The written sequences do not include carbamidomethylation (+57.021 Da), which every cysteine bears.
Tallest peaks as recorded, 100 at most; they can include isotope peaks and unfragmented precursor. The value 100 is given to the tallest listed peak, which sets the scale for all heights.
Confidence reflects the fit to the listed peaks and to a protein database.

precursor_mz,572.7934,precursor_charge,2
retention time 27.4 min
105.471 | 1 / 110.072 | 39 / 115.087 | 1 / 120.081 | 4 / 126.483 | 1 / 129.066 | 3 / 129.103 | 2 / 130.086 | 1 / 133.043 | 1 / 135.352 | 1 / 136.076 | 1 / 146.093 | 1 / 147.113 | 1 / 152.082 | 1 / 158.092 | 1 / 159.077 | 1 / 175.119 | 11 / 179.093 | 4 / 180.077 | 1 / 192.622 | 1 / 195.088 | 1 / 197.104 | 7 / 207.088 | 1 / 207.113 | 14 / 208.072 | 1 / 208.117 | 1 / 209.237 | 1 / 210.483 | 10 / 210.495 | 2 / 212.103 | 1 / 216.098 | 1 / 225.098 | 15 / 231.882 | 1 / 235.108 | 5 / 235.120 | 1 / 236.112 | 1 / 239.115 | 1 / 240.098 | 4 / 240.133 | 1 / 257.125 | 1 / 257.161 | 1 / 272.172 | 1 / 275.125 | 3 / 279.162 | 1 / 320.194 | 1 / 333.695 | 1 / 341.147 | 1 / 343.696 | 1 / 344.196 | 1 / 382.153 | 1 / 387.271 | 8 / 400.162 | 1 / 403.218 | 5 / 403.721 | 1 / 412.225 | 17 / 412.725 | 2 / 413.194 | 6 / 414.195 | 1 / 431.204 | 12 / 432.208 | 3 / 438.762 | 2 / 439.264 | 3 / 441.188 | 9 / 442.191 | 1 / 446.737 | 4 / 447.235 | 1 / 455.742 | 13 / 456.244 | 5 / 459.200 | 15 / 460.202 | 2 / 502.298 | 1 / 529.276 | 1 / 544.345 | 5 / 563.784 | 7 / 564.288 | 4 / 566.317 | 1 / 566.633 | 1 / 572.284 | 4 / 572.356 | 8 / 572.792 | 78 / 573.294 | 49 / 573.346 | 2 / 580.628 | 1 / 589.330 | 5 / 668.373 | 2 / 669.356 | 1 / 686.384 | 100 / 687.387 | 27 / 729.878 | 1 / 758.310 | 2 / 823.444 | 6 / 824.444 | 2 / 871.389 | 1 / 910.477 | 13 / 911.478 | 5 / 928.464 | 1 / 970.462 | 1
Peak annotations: 175.119 (y1 +R); 387.271 (y3 +LV); 502.298 (y4 +D); 589.330 (y5 +S); 686.384 (y6 +P); 343.696 (y6 2+); 823.444 (y7 +H); 412.225 (y7 2+); 910.477 (y8 +S); 455.742 (y8 2+); 529.276 (y9 2+ +F); 235.108 (b2 +SF); 459.200 (b4 +SH); 758.310 (b7 +PSD); 871.389 (b8 +L); 970.462 (b9 +V); 158.092 (y1-NH3); 257.161 (y2-NH3); 668.373 (y6-H2O); 669.356 (y6-NH3); 403.218 (y7-H2O 2+); 446.737 (y8-H2O 2+); 441.188 (b4-H2O); 207.113 (a2); 431.204 (a4); 563.784 (p-H2O 2+); 572.792 (p 2+); 197.104 (internal SH-CO); 207.088 (internal SH-H2O); 225.098 (internal SH); 235.120 (internal HP); 110.072 (H immonium); 120.081 (F immonium); 208.117 (a2 isotope); 236.112 (b2 isotope); 403.721 (y7-H2O 2+ isotope); 412.725 (y7 2+ isotope); 432.208 (a4 isotope); 442.191 (b4-H2O isotope); 447.235 (y8-H2O 2+ isotope); 456.244 (y8 2+ isotope); 460.202 (b4 isotope); 564.288 (p-H2O 2+ isotope); 573.294 (p 2+ isotope); 687.387 (y6 isotope); 824.444 (y7 isotope); 911.478 (y8 isotope)
Candidate: SFSHPSDLVR (99%)
Calculated monoisotopic mass: 1143.5673 Da | Error: +4.3 ppm | Intensity explained: 85% | Protein: Zinc finger protein 212 (ZNF212, Q9UDV6) | Taxon: Homo sapiens | Residues the ladder does not order: none

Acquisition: The sample material stems from Homo sapiens. Recorded for this sample: strain: U2OS; material: cells; method: Q Exactive HF; fraction: F4. The proteins were cleaved with trypsin. Fragmentation was done with HCD.